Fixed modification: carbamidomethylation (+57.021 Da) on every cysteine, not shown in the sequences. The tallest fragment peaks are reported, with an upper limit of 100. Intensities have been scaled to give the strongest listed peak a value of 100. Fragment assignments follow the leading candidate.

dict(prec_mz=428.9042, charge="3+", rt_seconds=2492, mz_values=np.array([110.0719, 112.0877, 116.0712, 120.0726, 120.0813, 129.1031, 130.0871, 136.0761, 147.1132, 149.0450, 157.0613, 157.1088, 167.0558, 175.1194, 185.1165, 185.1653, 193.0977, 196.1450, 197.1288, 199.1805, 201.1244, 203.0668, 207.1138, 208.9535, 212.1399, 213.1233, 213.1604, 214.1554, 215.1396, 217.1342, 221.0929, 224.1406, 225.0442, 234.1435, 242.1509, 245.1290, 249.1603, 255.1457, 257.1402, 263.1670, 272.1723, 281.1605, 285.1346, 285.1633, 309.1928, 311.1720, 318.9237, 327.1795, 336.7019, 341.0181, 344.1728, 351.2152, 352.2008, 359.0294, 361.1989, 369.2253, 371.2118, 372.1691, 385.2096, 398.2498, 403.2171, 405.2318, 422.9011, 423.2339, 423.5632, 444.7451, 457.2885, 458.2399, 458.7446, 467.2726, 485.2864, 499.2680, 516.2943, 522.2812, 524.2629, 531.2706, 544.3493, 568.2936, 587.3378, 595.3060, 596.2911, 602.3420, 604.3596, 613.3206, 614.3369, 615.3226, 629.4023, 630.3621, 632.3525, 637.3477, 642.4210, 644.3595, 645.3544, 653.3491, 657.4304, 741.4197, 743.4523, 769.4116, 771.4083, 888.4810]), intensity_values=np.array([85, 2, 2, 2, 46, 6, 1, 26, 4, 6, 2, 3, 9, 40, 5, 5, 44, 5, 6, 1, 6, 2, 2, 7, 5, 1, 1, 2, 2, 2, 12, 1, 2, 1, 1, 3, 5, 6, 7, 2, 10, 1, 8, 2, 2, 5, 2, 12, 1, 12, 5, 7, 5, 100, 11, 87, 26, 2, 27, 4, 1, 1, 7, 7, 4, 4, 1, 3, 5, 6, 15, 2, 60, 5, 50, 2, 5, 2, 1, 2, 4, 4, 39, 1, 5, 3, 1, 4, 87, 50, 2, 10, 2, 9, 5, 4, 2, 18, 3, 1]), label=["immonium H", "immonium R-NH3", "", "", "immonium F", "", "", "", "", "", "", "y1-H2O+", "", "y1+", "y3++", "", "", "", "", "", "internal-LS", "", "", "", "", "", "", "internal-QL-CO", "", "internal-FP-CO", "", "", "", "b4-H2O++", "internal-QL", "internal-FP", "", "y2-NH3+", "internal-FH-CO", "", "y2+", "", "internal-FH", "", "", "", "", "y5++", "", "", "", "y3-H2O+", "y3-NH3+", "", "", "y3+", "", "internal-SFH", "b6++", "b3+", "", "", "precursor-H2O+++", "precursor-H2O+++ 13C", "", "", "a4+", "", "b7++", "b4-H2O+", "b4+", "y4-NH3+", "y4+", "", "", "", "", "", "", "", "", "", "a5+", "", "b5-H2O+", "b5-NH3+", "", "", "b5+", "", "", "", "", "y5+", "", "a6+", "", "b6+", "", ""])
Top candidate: RQLSFHFPPR (very strong)
Precursor mass error: +1.6 ppm | Intensity explained: 56% | Precursor neutral mass: 1283.691 Da

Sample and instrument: Organism of origin: Homo sapiens. Fragmentation by HCD.